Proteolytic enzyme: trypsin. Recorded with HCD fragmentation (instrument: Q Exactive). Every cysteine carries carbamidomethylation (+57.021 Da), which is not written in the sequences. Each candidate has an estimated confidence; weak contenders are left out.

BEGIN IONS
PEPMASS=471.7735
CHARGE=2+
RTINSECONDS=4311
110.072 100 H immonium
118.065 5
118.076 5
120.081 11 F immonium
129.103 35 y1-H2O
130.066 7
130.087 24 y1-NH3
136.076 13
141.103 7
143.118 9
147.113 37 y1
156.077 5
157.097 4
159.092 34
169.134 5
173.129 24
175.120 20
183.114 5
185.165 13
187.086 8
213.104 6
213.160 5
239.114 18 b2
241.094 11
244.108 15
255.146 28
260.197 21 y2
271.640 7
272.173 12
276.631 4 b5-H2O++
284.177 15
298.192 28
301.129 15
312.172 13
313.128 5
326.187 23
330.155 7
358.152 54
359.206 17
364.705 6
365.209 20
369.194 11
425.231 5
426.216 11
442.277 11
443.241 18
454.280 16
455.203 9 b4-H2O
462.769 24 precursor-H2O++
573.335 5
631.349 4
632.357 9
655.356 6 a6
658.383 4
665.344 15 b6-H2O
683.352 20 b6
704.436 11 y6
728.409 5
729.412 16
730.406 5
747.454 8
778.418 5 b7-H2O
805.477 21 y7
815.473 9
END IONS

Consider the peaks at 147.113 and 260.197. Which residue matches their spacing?
A residue mass of 113.084, that of leucine or isoleucine (L/I), matches the observed gap of 113.084.

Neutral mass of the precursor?
With 1.00728 as the proton mass, (m/z − 1.00728) × 2 = 941.532 Da.

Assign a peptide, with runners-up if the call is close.
HTFSPIIK - fairly confident, 95%

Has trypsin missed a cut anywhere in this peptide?
None present.

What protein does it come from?
Rho guanine nucleotide exchange factor 12 (ARHGEF12, A0A8V1A4M4, Gallus gallus), residues 1117 to 1124.

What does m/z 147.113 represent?
That peak, m/z 147.113, is y1: the last residue (K), charge 1+.